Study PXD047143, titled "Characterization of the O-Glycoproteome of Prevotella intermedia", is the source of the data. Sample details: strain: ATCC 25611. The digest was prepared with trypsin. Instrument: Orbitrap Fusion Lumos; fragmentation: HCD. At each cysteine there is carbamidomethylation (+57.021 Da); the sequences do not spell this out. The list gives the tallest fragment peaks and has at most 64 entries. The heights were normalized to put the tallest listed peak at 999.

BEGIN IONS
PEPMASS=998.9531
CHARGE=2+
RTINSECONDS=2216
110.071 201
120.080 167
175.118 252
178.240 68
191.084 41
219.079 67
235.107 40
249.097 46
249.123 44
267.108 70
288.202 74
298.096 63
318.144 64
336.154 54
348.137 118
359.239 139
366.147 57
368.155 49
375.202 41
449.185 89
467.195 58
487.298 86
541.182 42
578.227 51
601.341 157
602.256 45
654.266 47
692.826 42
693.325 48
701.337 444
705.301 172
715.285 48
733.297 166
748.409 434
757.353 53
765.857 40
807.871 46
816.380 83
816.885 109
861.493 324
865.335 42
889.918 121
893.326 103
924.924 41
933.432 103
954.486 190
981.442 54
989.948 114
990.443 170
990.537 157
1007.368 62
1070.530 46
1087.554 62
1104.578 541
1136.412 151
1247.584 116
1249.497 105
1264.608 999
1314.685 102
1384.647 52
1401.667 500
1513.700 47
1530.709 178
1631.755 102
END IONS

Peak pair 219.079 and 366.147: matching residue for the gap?
Measured gap 147.068 versus residue mass 147.068: a match to phenylalanine (F).

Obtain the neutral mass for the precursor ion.
1995.892 Da, which is the difference m/z − 1.00728 multiplied by 2.

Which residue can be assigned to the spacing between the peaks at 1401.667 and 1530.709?
Peak-to-peak difference 129.042; matches glutamate (E), residue mass 129.043.

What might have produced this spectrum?
MSFTEHCNEIFNQAIR
Estimated confidence: 99%

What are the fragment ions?
175.118 y1+, 288.202 y2+, 359.239 y3+, 487.298 y4+, 601.341 y5+, 748.409 y6+, 861.493 y7+, 990.537 y8+, 1104.578 y9+, 1264.608 y10+, 1401.667 y11+, 701.337 y11++, 1530.709 y12+, 765.857 y12++, 1631.755 y13+, 816.380 y13++, 889.918 y14++, 933.432 y15++, 219.079 b2+, 366.147 b3+, 467.195 b4+, 733.297 b6+, 893.326 b7+, 1007.368 b8+, 1136.412 b9+, 1249.497 b10+, 1087.554 y9-NH3+, 1247.584 y10-NH3+, 1384.647 y11-NH3+, 692.826 y11-NH3++, 807.871 y13-NH3++, 924.924 y15-NH3++, 348.137 b3-H2O+, 449.185 b4-H2O+, 578.227 b5-H2O+, 715.285 b6-H2O+, 191.084 a2+, 705.301 a6+, 865.335 a7+, 989.948 parent-H2O++, 990.443 parent-NH3++, 235.107 int SF, 249.097 int EH-H2O, 249.123 int FT, 267.108 int EH, 298.096 int HC, 318.144 int SFT-H2O, 336.154 int SFT, 368.155 int TEH, 375.202 int IFN, 541.182 int EHCN, 110.071 imm H, 120.080 imm F, 693.325 y11-NH3++ iso1, 816.885 y13++ iso1

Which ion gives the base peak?
m/z 1264.608 is y10+: the last 10 residues (CNEIFNQAIR), charge 1+.

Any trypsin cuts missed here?
None.